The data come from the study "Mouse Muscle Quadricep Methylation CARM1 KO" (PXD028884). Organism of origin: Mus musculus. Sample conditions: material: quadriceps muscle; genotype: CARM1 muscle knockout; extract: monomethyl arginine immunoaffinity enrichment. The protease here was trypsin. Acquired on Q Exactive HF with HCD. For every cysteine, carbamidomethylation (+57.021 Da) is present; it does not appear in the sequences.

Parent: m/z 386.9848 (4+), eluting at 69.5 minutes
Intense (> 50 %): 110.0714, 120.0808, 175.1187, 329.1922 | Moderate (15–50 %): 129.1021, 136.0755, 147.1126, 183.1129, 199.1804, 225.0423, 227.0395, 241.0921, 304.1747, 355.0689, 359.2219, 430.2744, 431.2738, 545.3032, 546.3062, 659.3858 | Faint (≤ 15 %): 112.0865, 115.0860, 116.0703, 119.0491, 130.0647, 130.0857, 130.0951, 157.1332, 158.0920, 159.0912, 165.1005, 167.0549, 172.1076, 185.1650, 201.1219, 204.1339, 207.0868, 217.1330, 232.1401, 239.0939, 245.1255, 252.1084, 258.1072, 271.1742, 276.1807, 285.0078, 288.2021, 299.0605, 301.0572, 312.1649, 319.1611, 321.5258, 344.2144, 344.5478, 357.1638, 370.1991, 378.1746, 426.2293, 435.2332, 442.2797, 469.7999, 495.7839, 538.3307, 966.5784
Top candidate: HNIRPKPFIIPGR
P(correct): 99%
Modifications: none
Elemental formula: C72H117N23O15
Calculated mass: 1543.9100 Da
Error: +0.1 ppm
Matched intensity: 38%
Bond coverage: 6 of 12
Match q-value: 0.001
Source protein: PDZ and LIM domain protein 3 (Pdlim3, A0A1B0GSX6)
Protein's organism: Mus musculus
Measured neutral mass: 1543.910 Da
Fragment assignments:
ion	m/z
H immonium	110.0714
R-NH3 immonium	112.0865
F immonium	120.0808
y1-NH3	158.0920
y3++	165.1005
y1	175.1187
y2	232.1401
b2	252.1084
y3-NH3	312.1649
y3	329.1922
y4	442.2797
b8++	495.7839
y5-NH3	538.3307